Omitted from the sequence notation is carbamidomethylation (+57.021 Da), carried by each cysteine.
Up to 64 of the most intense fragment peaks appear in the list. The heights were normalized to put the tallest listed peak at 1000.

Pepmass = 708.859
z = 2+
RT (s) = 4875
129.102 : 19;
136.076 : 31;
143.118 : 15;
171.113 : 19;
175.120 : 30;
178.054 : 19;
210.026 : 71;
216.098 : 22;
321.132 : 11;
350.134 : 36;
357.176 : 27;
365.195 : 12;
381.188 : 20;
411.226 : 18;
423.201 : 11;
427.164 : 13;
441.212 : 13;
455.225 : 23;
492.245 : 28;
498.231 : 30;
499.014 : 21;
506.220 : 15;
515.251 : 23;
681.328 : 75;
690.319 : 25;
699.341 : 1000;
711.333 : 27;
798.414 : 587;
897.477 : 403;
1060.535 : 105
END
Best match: GLADYVVPSPGADR
Match probability: 99%
Modified residues: none
Theoretical neutral mass: 1415.7045 Da
Explained intensity: 87%
Bonds covered: 7 of 13
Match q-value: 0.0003
Organism: Chlamydomonas reinhardtii
Neutral mass: 1415.703 Da
Peak assignments: imm Y 136.076, a2 143.118, b2 171.113, y1 175.120, internal ADY 350.134, b4 357.176, y5-NH3 498.231, y5 515.251, y7-H2O 681.328, y7 699.341, y8 798.414, y9 897.477, y10 1060.535

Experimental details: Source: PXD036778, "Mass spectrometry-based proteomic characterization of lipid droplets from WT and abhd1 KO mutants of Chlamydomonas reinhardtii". Derived from Chlamydomonas reinhardtii. Experimental condition: material: isolated lipid droplets; treatment: nitrogen starvation; genotype: abhd1-2 knockout. For digestion, trypsin was used. The mass spectrometer used for acquisition was Q Exactive HF.